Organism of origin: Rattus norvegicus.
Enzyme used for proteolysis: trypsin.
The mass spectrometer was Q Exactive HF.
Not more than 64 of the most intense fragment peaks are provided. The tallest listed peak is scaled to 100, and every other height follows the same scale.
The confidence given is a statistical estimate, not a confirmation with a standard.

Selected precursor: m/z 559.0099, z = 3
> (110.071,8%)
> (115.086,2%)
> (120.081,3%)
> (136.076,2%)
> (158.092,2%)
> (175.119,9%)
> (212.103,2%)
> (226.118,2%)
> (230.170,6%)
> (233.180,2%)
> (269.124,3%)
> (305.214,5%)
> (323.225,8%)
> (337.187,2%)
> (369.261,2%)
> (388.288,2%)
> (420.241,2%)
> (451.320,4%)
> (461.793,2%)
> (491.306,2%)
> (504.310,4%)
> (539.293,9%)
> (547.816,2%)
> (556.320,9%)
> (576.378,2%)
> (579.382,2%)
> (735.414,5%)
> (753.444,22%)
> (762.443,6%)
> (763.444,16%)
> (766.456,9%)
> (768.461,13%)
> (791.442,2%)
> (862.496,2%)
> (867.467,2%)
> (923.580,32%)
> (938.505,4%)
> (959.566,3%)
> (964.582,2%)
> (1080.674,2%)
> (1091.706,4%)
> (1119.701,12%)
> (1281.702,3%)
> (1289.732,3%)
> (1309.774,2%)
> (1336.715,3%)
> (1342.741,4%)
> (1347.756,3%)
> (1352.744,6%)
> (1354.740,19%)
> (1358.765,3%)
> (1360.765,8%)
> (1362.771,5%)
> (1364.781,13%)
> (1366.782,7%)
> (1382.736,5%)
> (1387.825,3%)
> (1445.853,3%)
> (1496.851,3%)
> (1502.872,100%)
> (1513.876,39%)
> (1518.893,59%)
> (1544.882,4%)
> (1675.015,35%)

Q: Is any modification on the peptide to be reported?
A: Yes, the peptide is modified: a TMTpro tag on the N-terminus and a TMTpro tag on K1.

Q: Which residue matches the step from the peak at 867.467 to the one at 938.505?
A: For a gap of 71.038, the match is alanine (A), with residue mass 71.037.

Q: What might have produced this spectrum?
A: [TMTpro]-K[TMTpro]ADPVPNGLR
Conf.: very high, 99%

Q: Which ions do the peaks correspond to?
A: precursor at 1675.015, b3 at 923.580, b5 at 1119.701, y1 at 175.119, y5 at 556.320, y5-NH3 at 539.293, y7-NH3 at 735.414, intact tag at 305.214, y9 at 938.505, a5 at 1091.706, b8 at 1387.825, y8 at 867.467, y1-NH3 at 158.092, b1++ at 369.261

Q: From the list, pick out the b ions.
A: b1, b3, b5 and b8.

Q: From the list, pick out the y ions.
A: y1, y5, y8 and y9.

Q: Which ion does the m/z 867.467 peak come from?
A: m/z 867.467 is identified as y8, representing the last 8 residues (DPVPNGLR), charge 1+.

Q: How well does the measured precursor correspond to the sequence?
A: The calculated value is m/z 559.0097, and the resulting error is +0.3 ppm.